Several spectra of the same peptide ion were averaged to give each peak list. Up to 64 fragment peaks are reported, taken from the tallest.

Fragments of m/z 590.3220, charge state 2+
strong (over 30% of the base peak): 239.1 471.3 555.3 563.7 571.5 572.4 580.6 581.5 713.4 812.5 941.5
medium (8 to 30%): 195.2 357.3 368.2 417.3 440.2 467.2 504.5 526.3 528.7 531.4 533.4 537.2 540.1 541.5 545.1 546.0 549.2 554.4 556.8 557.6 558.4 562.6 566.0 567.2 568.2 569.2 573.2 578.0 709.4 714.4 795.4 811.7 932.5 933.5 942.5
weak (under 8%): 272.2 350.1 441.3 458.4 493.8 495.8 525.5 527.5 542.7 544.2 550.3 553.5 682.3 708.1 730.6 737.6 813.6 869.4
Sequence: THEVLEPVGAK
Reliability: 0.99
PTMs: none | Matched intensity: 28% | Bonds covered: 5 of 10 | Protein match: TEL2-interacting protein 1 (tti1, O94600)
Identified fragments: b2 239.1, b3-H2O 350.1, y7++ or y4-NH3 357.3, b3 368.2, b4 467.2, y5 471.3, y10++ 540.1, b6 709.4, y7 713.4, y7 isotope 714.4, y8 812.5, y8 isotope 813.6, y9 941.5, y9 isotope 942.5

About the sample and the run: Organism: Schizosaccharomyces pombe. Fragmentation | CID. Fragment m/z values are accurate only to about 0.5.